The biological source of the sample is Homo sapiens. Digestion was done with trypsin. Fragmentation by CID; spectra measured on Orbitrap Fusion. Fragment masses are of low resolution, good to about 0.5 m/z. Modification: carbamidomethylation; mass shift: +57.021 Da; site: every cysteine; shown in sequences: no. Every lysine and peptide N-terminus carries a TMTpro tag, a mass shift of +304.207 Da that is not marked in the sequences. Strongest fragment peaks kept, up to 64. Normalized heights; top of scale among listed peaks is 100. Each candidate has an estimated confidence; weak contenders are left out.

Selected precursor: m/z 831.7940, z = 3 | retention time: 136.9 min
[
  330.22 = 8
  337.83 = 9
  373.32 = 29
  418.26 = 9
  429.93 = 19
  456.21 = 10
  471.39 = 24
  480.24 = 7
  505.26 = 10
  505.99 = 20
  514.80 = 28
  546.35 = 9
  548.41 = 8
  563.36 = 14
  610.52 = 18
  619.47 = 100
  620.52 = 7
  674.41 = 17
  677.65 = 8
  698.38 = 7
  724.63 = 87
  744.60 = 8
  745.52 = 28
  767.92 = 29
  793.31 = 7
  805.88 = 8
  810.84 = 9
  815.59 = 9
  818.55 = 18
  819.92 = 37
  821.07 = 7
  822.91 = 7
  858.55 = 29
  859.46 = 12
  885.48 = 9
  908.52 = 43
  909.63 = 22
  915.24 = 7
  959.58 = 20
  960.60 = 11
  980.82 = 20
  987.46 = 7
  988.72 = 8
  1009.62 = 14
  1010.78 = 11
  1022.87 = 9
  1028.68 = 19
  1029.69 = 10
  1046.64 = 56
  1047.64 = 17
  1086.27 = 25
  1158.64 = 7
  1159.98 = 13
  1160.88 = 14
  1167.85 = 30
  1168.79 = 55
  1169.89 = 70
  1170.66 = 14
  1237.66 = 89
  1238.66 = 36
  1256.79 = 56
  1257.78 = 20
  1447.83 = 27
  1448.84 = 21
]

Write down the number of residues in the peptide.
20 residues.

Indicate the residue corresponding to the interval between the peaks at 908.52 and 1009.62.
gap=101.10; residue=threonine (T); residue mass=101.05

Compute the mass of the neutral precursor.
The m/z less the proton mass (1.00728), all multiplied by 3, is 2492.360 Da.

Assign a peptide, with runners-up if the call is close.
  IQQALTSPLPMTPILEGSHR 0.99

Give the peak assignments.
ion	m/z
y11++	619.47
y11	1237.66
y13++	724.63
b7	1046.64
b9	1256.79
y8	908.52
y11 13C	1238.66
b5	858.55
y14++	767.92
b4	745.52
y13	1447.83
y8 13C	909.63
y13 13C	1448.84
b6	959.58
b9 13C	1257.78
b5++	429.93
b7-H2O	1028.68
y11-H2O++	610.52
y15++	818.55
b3	674.41
b7 13C	1047.64
y9	1009.62
b5 13C	859.46
y9 13C	1010.78
b6 13C	960.60
b7-H2O 13C	1029.69
y4	456.21
y9++	505.26
b2	546.35
b1	418.26
b10++	677.65
b6++	480.24
y6	698.38